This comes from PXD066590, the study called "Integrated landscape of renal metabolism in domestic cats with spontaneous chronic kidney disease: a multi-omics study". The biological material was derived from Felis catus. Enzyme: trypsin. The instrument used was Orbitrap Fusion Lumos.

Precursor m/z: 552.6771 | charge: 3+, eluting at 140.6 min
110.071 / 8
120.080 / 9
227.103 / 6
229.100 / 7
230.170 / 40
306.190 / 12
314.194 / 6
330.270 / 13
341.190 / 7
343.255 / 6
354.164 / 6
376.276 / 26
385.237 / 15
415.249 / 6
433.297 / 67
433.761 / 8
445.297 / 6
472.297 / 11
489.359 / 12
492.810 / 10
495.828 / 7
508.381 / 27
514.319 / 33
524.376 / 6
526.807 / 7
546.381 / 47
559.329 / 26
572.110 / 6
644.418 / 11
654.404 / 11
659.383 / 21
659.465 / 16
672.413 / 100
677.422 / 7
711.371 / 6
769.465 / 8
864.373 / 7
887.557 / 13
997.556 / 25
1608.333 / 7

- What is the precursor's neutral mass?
  The neutral mass is 1655.009 Da, from (m/z − 1.00728) × 3.

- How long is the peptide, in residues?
  11 residues in total.

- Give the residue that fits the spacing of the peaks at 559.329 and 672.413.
  Between the peaks lies a gap of 113.084, matching leucine or isoleucine (L/I), for which the residue mass is 113.084.

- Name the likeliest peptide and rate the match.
  [+229.1629]-IESLPPMIIGK[+229.1629] (99%)

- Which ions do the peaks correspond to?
  m/z 672.413: b4
m/z 433.297: y2
m/z 546.381: y3
m/z 230.170: whole tag
m/z 376.276: y1
m/z 559.329: b3
m/z 997.556: b7
m/z 659.465: y4
m/z 887.557: y6
m/z 644.418: a4
m/z 472.297: b2
m/z 654.404: b4-H2O
m/z 492.810: y7 2+
m/z 769.465: b5
m/z 229.100: PM internal
m/z 343.255: b1